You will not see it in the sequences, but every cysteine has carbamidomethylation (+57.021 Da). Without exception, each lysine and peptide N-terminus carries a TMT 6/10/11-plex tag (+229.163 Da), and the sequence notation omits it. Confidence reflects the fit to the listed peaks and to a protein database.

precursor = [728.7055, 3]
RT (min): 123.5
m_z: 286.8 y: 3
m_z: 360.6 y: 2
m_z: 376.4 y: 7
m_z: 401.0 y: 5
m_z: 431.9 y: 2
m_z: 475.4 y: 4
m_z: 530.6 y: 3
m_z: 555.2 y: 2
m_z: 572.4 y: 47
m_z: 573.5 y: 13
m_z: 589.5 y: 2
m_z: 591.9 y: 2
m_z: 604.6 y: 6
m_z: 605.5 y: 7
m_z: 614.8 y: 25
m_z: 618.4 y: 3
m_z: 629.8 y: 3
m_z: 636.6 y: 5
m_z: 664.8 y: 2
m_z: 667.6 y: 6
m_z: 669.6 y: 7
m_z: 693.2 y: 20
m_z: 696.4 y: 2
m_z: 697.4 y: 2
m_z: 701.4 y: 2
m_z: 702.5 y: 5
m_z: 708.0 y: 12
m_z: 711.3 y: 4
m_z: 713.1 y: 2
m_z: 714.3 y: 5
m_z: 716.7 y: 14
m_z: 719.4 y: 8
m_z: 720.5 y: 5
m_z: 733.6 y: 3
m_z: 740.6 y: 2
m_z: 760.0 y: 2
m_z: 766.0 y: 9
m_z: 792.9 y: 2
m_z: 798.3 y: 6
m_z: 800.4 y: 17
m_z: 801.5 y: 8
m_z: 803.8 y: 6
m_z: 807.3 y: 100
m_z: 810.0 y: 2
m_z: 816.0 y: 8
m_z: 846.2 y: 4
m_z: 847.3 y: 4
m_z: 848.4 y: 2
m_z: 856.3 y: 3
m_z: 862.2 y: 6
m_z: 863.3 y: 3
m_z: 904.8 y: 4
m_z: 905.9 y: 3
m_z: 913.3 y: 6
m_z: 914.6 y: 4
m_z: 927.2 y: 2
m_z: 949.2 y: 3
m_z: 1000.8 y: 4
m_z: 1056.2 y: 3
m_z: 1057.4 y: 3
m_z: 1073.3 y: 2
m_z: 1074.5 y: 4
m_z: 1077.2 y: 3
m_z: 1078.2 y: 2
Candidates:
  MNNCLSQMEQFPVK [very strong]
Modified residues: only the fixed ones
Mass error: +0.2 ppm
Intensity explained: 38%
Bonds covered: 4 of 13
Protein match: E3 ubiquitin-protein ligase TRIP12 (TRIP12, Q14669)
Neutral mass: 2183.095 Da
Order not fixed by the main ion series: M1-S6, Q7-Q10, P12-V13
Identified fragments: 376.4 [y1] | 572.4 [y3] | 719.4 [y4] | 618.4 [y8^2] | 807.3 [b11^2] | 573.5 [y3 isotope]

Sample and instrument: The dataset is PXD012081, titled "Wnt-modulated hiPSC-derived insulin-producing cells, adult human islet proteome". Source organism: Homo sapiens. Conditions of this sample: run type: fraction series; material: hiPSC-derived pancreatic endocrine cells and adult pancreatic islets (mixed in TMT pool); extract: basic pH reversed-phase peptide fraction. Protease for the digest: trypsin. MS2 spectra: CID, acquired on Orbitrap Fusion. Fragments were measured at unit resolution, so match them within 0.5 m/z.